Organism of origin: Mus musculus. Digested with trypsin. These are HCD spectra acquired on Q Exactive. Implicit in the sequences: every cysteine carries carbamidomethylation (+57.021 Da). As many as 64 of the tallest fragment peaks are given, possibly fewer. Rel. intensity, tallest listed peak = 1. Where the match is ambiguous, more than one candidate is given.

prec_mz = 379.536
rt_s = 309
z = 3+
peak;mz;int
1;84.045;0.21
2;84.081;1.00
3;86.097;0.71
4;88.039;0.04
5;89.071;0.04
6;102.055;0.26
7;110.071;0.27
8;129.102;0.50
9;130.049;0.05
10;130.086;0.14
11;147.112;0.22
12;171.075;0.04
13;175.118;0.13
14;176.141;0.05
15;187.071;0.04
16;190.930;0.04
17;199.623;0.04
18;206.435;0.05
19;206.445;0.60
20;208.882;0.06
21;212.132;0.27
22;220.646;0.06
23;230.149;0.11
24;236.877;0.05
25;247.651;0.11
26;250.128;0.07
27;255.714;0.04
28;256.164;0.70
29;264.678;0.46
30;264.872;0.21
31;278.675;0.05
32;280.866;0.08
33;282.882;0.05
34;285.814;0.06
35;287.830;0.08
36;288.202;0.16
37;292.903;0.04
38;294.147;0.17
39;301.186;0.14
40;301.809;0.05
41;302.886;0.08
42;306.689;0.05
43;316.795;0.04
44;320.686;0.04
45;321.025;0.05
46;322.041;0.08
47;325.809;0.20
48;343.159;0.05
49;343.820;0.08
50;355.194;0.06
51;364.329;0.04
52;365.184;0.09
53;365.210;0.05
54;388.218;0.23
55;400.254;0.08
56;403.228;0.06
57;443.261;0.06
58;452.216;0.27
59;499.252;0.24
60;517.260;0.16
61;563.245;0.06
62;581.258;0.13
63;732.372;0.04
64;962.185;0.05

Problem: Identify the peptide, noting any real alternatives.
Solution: KKDALESAM(ox)K - high

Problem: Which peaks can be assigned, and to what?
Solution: 147.112 (y1) | 294.147 (y2) | 365.184 (y3) | 452.216 (y4) | 581.258 (y5) | 129.102 (b2^2+) | 443.261 (b4) | 278.675 (b5^2+) | 130.086 (y1-NH3) | 230.149 (y2-CH4SO) | 301.186 (y3-CH4SO) | 388.218 (y4-CH4SO) | 517.260 (y5-CH4SO) | 563.245 (y5-H2O) | 355.194 (b3-NH3) | 84.045 (imm E-H2O) | 84.081 (imm K-NH3) | 86.097 (imm L/I) | 88.039 (imm D) | 102.055 (imm E)

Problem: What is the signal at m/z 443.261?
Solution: m/z 443.261 is assigned as b4, that is, the first 4 residues (KKDA), charge 1+.

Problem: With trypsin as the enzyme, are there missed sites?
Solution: The count is 2, after K1 and K2.

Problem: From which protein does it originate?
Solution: Protein transport protein Sec16A (Sec16a, E9QAT4), residues 1645 to 1654.

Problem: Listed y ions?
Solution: y1, y2, y3, y4 and y5.